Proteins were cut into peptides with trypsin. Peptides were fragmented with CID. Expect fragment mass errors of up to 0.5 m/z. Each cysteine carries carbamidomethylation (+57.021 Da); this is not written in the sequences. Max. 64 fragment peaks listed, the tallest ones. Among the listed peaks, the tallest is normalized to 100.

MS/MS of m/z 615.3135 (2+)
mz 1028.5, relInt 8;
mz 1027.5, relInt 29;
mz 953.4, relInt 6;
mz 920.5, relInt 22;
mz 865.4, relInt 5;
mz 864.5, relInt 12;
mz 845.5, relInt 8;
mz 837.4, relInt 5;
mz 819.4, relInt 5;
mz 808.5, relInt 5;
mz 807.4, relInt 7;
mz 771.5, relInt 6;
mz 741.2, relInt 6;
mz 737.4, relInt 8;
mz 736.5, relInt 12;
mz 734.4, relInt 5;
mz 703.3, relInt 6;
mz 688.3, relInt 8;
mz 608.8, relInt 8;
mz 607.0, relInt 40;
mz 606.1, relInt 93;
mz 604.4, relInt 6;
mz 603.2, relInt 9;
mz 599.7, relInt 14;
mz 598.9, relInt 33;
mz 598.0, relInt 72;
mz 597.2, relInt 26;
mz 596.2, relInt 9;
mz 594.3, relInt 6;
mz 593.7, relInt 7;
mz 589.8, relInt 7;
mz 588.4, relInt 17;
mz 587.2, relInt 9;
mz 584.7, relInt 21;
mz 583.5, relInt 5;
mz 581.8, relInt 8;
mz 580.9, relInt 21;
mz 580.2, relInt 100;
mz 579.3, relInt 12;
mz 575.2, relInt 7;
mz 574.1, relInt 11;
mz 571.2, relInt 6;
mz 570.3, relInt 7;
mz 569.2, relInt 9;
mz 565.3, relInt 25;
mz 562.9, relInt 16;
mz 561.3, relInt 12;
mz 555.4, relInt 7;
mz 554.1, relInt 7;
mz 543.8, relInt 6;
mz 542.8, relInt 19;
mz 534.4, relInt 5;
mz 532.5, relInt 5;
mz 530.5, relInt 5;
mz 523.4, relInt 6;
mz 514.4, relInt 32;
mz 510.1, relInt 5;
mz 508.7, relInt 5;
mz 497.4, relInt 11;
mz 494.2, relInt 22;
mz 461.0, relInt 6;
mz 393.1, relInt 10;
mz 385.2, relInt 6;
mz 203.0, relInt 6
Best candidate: TTYGSLLTSMR
P(correct): 0.99
Formula: C52H88N14O18S
Theoretical neutral mass: 1228.6122 Da
Precursor error: +0.2 ppm
Matched intensity: 27%
Measured neutral mass: 1228.612 Da
Order not fixed by the main ion series: S9-R11
Interpreted peaks:
m/z 393.1: y3
m/z 494.2: y4
m/z 807.4: y7
m/z 864.5: y8
m/z 1027.5: y9
m/z 514.4: y9^2
m/z 203.0: b2
m/z 510.1: b5
m/z 736.5: b7
m/z 837.4: b8
m/z 703.3: y6-17
m/z 819.4: b8-18
m/z 606.1: precursor-18^2
m/z 865.4: y8 iso1
m/z 1028.5: y9 iso1